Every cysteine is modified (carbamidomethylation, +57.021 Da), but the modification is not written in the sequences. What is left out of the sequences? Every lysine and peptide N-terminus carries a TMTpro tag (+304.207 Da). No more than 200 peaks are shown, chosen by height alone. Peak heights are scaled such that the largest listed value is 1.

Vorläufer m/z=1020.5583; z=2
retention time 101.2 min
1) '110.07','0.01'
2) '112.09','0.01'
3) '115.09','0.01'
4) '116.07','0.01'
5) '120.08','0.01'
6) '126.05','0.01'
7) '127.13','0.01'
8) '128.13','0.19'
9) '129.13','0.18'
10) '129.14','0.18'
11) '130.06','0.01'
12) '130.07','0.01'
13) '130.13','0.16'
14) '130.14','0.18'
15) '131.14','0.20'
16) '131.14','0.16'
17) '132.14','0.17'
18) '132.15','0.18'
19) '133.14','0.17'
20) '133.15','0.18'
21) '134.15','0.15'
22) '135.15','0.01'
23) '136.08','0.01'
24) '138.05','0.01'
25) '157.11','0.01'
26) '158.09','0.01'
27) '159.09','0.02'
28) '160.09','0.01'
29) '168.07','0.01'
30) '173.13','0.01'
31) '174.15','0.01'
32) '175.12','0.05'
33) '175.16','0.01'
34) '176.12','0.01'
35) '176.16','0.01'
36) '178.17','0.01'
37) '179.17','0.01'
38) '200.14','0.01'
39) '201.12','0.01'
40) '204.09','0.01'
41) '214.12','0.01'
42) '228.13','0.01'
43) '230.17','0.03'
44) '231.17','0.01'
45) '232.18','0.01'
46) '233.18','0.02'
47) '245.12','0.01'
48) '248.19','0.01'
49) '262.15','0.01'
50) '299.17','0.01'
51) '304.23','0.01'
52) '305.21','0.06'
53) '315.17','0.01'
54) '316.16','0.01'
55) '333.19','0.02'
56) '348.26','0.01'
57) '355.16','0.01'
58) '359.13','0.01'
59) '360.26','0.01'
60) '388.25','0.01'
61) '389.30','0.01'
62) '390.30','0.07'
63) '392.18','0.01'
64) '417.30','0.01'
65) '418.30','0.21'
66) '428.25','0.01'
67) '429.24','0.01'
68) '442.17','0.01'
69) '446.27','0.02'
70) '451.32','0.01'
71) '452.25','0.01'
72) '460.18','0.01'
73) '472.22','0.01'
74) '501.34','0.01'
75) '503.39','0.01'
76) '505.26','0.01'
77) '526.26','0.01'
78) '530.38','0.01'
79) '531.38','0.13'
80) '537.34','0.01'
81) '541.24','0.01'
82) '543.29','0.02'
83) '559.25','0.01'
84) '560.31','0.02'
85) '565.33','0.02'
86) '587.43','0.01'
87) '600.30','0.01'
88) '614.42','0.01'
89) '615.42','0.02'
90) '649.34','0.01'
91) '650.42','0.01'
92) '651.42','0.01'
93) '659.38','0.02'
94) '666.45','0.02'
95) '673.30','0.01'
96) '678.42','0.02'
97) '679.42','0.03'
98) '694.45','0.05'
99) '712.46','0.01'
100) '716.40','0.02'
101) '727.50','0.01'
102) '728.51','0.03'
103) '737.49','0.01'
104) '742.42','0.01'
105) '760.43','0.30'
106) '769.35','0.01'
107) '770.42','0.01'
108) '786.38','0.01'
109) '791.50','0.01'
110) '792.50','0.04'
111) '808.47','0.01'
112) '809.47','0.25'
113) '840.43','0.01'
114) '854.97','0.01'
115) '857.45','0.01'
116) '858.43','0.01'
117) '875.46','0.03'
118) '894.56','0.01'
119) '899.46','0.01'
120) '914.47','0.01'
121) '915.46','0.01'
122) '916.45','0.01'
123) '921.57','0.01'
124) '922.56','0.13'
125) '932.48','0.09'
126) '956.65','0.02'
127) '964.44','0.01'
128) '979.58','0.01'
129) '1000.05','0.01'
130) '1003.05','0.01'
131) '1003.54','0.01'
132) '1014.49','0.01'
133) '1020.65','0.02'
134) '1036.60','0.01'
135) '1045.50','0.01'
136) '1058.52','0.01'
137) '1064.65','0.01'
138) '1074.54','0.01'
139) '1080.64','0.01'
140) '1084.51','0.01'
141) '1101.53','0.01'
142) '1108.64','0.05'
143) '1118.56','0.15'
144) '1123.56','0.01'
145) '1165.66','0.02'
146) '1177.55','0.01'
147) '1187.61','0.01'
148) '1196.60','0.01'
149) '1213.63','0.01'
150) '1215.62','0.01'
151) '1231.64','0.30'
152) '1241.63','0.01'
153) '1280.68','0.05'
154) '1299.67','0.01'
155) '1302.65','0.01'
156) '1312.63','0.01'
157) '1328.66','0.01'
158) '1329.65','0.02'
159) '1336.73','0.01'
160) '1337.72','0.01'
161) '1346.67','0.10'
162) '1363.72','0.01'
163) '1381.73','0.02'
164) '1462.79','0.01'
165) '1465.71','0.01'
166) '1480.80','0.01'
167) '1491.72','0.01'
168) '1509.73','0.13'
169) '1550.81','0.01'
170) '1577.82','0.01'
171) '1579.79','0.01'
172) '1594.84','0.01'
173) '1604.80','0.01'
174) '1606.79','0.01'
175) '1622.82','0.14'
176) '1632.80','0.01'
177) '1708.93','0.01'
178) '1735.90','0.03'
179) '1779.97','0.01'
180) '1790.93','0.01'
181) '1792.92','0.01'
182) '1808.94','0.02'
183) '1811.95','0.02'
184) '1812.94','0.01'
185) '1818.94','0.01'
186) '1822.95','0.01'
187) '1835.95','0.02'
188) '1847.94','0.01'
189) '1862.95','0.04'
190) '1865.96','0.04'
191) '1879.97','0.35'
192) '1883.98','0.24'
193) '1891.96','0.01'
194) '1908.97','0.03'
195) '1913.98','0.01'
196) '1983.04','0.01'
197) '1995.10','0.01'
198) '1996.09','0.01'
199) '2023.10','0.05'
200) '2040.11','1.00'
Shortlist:
* LLYDIWGDTVNIASR: 0.99
Mods: only the fixed ones; Chemical formula: C87[13C]7H147N21[15N]2O27; Matched intensity: 80%; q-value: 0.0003; Organism: Rattus norvegicus
Peak labels: 175.12 [y1+], 262.15 [y2+], 333.19 [y3+], 446.27 [y4+], 560.31 [y5+], 659.38 [y6+], 760.43 [y7+], 875.46 [y8+], 932.48 [y9+], 1118.56 [y10+], 1231.64 [y11+], 1346.67 [y12+], 1509.73 [y13+], 1622.82 [y14+], 418.30 [b1+], 531.38 [b2+], 694.45 [b3+], 809.47 [b4+], 922.56 [b5+], 1108.64 [b6+], 1165.66 [b7+], 1280.68 [b8+], 1381.73 [b9+], 1480.80 [b10+], 1594.84 [b11+], 157.11 [y1-H2O+], 158.09 [y1-NH3+], 245.12 [y2-NH3+], 316.16 [y3-NH3+], 429.24 [y4-NH3+], 543.29 [y5-NH3+], 742.42 [y7-H2O+], 857.45 [y8-H2O+], 858.43 [y8-NH3+], 914.47 [y9-H2O+], 915.46 [y9-NH3+], 1101.53 [y10-NH3+], 1213.63 [y11-H2O+], 1328.66 [y12-H2O+], 1329.65 [y12-NH3+], 1491.72 [y13-H2O+], 1604.80 [y14-H2O+], 1363.72 [b9-H2O+], 1462.79 [b10-H2O+], 1577.82 [b11-NH3+], 390.30 [a1+], 503.39 [a2+], 666.45 [a3+], 894.56 [a5+], 1080.64 [a6+], 2040.11 [precursor+], 173.13 [internal TV-CO], 200.14 [internal NI-CO], 201.12 [internal TV], 214.12 [internal VN], 228.13 [internal NI], 299.17 [internal NIA], 315.17 [internal TVN], 359.13 [internal WGD], 392.18 [internal LYD], 428.25 [internal TVNI], 460.18 [internal WGDT], 472.22 [internal DIWG], 505.26 [internal LYDI], 112.09 [immonium R-NH3], 136.08 [immonium Y], 159.09 [immonium W], 305.21 [whole tag], 127.13 [reporter ion], 128.13 [reporter ion], 129.13 [reporter ion], 129.14 [reporter ion], 130.13 [reporter ion], 130.14 [reporter ion], 131.14 [reporter ion], 131.14 [reporter ion], 132.14 [reporter ion], 132.15 [reporter ion], 133.14 [reporter ion], 133.15 [reporter ion], 134.15 [reporter ion], 135.15 [reporter ion], 160.09 [immonium W isotope], 176.12 [y1+ isotope]

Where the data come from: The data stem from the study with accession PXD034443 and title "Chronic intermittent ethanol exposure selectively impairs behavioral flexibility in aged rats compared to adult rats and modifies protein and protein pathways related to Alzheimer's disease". The specimen is from Rattus norvegicus. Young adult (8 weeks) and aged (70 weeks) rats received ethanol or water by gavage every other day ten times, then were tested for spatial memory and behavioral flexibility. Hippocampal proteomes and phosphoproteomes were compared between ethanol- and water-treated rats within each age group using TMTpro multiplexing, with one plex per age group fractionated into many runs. The sample: material: hippocampus; time: aged (70 weeks old at start); tmt mix: ethanol gavage and water gavage rats; fraction: 15. The sample was digested using trypsin. The instrument was Q Exactive HF.